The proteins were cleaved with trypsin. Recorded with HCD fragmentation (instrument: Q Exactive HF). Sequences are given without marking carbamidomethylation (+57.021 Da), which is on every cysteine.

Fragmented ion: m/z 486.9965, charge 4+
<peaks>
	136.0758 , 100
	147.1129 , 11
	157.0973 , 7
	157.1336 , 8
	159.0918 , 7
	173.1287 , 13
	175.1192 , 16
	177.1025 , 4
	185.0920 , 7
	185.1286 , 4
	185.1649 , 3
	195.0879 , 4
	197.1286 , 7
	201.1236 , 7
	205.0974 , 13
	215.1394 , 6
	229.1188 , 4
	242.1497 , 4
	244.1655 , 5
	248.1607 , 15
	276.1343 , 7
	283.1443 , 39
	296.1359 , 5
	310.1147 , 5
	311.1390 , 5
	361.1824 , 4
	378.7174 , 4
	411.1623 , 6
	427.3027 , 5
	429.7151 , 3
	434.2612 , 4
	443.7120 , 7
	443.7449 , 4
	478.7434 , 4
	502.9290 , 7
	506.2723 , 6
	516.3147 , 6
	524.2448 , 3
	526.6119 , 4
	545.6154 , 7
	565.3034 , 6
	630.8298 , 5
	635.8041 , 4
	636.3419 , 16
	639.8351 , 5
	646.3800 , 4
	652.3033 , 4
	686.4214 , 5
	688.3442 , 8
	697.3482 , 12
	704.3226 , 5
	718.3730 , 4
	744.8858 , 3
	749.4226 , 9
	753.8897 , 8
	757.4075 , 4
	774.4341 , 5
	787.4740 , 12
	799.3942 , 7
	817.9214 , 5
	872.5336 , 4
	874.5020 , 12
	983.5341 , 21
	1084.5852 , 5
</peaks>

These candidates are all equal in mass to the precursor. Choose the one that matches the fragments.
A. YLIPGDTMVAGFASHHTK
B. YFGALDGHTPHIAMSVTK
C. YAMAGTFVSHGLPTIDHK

Result: B, YFGALDGHTPHIAMSVTK. Matched b and y ion counts: 2 for A, 17 for B and 1 for C.

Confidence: near certain, 99%
Identified fragments:
y1 +K	147.11
y2 +T	248.16
y4 +SV	434.26
y5 +M	565.30
y6 +A	636.34
y7 +I	749.42
y8^2 +H	443.74
y9 +P	983.53
y10 +T	1084.59
y12^2 +GH	639.84
y13^2 +D	697.35
y14^2 +L	753.89
y14^3	502.93
y15^3 +A	526.61
y16^2 +G	817.92
y16^3	545.62
b2 +YF	311.14
y12-18^2	630.83
y13-18^2	688.34
y14-18^2	744.89
a2	283.14
internal AL-28	157.13
internal VT-28	173.13
internal FG-28	177.10
internal AL	185.13
internal GH	195.09
internal VT	201.12
internal FG	205.10
internal LD	229.12
internal GAL	242.15
internal FGA	276.13
internal GHT	296.14
internal DGH	310.11
internal DGHT	411.16
Imm-Y	136.08